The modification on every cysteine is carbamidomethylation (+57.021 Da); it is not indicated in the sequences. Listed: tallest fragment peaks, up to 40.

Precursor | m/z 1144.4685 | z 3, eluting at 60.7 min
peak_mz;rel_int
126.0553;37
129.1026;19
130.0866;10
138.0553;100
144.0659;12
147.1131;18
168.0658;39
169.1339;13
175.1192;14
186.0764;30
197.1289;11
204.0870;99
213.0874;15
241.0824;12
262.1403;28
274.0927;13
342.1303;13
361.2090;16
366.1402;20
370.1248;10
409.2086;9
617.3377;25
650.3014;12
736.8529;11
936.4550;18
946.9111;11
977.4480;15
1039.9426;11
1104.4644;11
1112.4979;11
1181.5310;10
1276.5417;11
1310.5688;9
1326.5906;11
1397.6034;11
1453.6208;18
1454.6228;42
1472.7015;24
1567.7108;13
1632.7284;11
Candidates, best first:
- VPT(+79.97)EEEDGSSLEADMECPNQRPTESSDVDK [low]
- VPTEEEDGS(+79.97)SLEADMECPNQRPTESSDVDK [very low]
- VPTEEEDGSS(+79.97)LEADMECPNQRPTESSDVDK [very low]
Source protein: Heat shock protein 105 kDa (Hsph1, Q61699); Protein positions: 501-530; Neutral mass: 3430.384 Da
Annotated peaks (top candidate):
129.1026  y1-H2O
130.0866  y1-NH3
147.1131  y1
169.1339  a2
197.1289  b2
262.1403  y2
361.2090  y3
409.2086  b4-H3PO4
650.3014  y6
736.8529  y13 2+
946.9111  y16 2+
977.4480  y9
1039.9426  y18 2+
1104.4644  y19 2+
1276.5417  y23 2+
1472.7015  y13
1632.7284  y14

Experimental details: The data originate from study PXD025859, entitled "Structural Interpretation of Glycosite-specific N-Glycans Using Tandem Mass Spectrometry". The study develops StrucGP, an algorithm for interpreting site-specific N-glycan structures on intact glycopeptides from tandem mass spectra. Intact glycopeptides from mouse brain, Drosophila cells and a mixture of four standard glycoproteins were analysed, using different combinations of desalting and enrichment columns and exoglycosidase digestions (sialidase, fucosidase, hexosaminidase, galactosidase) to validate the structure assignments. Experimental condition: organism: Mus musculus; material: brain; treatment: untreated; extract: MAX glycopeptide enrichment. Cleaved with trypsin. Recorded with HCD fragmentation (instrument: Orbitrap Fusion Lumos).